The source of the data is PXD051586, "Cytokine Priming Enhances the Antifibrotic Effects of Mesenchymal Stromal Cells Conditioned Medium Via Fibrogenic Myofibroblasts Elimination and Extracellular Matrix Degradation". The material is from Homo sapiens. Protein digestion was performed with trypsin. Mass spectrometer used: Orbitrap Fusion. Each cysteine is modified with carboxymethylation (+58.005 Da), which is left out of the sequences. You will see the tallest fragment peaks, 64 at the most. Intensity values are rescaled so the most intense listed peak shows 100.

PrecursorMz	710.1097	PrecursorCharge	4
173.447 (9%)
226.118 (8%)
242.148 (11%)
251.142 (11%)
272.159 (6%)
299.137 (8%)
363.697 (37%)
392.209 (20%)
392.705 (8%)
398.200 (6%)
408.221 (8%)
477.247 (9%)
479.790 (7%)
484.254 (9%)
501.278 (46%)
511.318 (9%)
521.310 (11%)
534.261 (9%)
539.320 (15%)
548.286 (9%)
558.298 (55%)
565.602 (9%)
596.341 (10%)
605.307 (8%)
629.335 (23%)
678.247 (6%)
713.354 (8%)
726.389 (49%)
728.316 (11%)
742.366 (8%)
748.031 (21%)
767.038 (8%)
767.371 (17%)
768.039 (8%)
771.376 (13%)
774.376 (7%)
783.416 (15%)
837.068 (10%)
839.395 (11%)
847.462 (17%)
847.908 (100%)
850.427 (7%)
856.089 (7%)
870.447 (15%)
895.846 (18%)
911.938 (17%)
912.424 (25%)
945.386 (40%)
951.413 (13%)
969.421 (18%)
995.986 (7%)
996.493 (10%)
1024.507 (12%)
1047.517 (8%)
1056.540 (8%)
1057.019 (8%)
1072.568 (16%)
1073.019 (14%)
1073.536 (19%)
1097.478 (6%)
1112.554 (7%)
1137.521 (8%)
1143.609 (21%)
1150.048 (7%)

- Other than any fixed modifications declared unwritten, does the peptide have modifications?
  No, none to report.

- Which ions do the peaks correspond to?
  501.278,y5
251.142,y5^2+
558.298,y6 +G
629.335,y7 +A
726.389,y8 +P
363.697,y8^2+
783.416,y9 +G
392.209,y9^2+
870.447,y10 +S
484.254,y11^2+ +P
1024.507,y12 +G
713.354,y16^2+
847.908,y19^2+ +PGD
565.602,y19^3+
911.938,y21^2+ +GA
995.986,y23^2+ +PA
1073.019,y25^2+ +PG
748.031,y26^3+ +P
1150.048,y27^2+ +G
767.038,y27^3+
856.089,y30^3+ +GPI
272.159,b3 +GLT
539.320,b6 +GPI
596.341,b7 +G
847.462,b10 +PPG
1072.568,b13 +PAG
1143.609,b14 +A
1056.540,b25^2+
839.395,y19-NH3^2+
1112.554,y26-H2O^2+
408.221,b5-H2O
521.310,b6-H2O
1047.517,b25-H2O^2+
226.118,int. GPA
299.137,int. GPSG
398.200,int. PGDK
477.247,int. PPGPAG
767.371,y27^3+ 13C
996.493,y23^2+ 13C

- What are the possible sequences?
  GLTGPIGPPGPAGAPGDKGESGPSGPAGPTGAR, 0.99